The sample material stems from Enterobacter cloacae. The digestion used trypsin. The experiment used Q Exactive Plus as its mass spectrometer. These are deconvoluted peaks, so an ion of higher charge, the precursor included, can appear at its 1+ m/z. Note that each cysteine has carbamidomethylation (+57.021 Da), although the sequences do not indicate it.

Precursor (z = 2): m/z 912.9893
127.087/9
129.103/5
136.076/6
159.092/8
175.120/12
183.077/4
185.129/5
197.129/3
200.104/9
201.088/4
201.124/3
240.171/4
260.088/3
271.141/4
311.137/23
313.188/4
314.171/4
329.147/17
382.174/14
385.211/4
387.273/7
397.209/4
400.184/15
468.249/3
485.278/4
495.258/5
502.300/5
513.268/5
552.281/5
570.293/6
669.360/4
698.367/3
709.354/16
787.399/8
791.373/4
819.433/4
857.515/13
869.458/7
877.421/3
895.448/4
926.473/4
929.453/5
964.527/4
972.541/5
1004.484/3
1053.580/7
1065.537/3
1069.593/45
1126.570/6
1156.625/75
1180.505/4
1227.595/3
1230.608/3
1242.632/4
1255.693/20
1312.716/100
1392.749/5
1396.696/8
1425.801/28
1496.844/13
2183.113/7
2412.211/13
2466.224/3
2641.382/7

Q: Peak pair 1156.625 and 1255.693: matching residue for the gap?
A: The gap amounts to 99.068; the matching residue is valine (V) at residue mass 99.068.

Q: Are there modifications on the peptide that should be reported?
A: The answer is no.

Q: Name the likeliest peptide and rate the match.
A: EAQALGVSPDLIEDVLR (99%)

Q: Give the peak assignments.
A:
175.12,y(1)
183.08,b(2)-H2O
185.13,int(AL)
200.10,int(AQ)
201.09,b(2)
271.14,int(AQA)
311.14,b(3)-H2O
313.19,int(QAL)
329.15,b(3)
382.17,b(4)-H2O
387.27,y(3)
400.18,b(4)
485.28,y(4)-NH3
495.26,b(5)-H2O
502.30,y(4)
513.27,b(5)
552.28,b(6)-H2O
570.29,b(6)
669.36,b(7)
857.52,y(7)
972.54,y(8)
1069.59,y(9)
1156.63,y(10)
1255.69,y(11)
1312.72,y(12)
1425.80,y(13)
1496.84,y(14)

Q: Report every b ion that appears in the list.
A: b2, b3, b4, b5, b6 and b7.

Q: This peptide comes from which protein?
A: T-protein (tyrA, A0AB37VE85), residues 60 to 76 (other genes whose proteins hold it: 1).

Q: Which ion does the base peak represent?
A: At m/z 1312.716 the ion is y(12), which denotes the last 12 residues (GVSPDLIEDVLR), charge 1+.

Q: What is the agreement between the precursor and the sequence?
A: Error in ppm: +0.6 (calculated m/z 912.9887).